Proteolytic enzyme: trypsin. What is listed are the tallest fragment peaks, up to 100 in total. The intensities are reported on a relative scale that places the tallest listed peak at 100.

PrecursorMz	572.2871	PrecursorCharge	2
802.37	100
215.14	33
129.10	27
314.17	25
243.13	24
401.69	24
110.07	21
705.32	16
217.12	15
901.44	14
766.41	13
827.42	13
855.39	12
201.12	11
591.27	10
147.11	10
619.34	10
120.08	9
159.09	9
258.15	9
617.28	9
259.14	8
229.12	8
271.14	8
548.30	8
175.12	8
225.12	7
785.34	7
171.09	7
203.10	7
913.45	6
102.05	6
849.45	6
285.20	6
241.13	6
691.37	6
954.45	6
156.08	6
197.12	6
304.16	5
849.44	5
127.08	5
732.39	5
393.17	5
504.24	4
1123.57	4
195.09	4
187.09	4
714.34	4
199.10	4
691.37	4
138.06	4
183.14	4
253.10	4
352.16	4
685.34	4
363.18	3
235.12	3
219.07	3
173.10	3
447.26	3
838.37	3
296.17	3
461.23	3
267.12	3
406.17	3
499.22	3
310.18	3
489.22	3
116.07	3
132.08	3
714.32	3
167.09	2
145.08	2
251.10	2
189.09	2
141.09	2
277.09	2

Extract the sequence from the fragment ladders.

The precursor at m/z 572.2871 with charge 2+ has a neutral mass of 1142.560 Da.

With water plus a proton (19.018) as the starting point, the y ladder from the C-terminus reads:
y1 175.12: +156.10 = R
y2 304.16: +129.04 = E
y4 504.24: +200.08 = a gap that may be A + E, or C + P (this step gives no order)
y5 591.27: +87.03 = S
y6 705.32: +114.05 = N
y7 802.37: +97.05 = P
y8 901.44: +99.07 = V
Last y ion to whole peptide (MH+): 242.13 = a gap that may be E + L/I, or K + N (this step gives no order)

So far the sequence reads [242.13 Da]VPNS[200.08 Da]ER, with masses in place of the unread parts.

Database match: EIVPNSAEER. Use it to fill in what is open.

242.13 = EI (calculated 242.127)
200.08 = AE (calculated 200.080)
The whole peptide comes to 1142.557 Da, against 1142.560 measured.

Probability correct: 99%
Fragment matches: 102.05 a1, 175.12 y1, 215.14 a2, 243.13 b2, 304.16 y2, 393.17 y7-NH3++, 401.69 y7++, 499.22 int PNSAE, 504.24 y4, 591.27 y5, 705.32 y6, 785.34 y7-NH3, 802.37 y7, 901.44 y8